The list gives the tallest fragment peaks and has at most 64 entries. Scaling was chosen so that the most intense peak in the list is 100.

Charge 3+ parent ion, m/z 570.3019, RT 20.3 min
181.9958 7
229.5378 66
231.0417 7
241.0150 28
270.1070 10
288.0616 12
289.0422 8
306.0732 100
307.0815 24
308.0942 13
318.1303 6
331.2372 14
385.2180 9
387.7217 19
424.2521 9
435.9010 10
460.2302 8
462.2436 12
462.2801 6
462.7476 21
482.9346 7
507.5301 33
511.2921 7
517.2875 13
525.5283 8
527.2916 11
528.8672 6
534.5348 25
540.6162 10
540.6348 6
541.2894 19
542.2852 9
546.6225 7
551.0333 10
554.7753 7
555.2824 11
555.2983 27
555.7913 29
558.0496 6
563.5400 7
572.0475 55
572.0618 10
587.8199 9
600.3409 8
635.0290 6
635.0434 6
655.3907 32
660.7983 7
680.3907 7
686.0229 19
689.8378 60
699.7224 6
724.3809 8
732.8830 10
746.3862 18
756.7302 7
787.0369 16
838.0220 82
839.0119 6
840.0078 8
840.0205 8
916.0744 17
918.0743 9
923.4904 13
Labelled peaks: 331.2372 (y3 +IKA), 600.3409 (y6 +PGD), 385.2180 (b3 +RLD), 527.2916 (b5 +AA), 655.3907 (b6 +K), 923.4904 (b8 +HM), 462.2436 (b8^2), 555.2824 (b9^2 +W), 689.8378 (b12^2 +PGD), 746.3862 (b13^2 +I), 387.7217 (b7-H2O^2)
Top candidate: RLDAAKHMWPGDIKA [0.99]
Elemental formula: C76H121N23O20S
Error: -2.4 ppm
Explained intensity: 19%
Cleavages seen: 7 of 14
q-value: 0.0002
Order taken from the database: R1-D3, H7-M8, P10-D12, K14-A15

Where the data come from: The sample was sourced from Mus musculus. Conditions of this sample: material: pancreas; extract: endogenous peptide extract. The workflow contained no protease digestion step. Data acquired on timsTOF HT.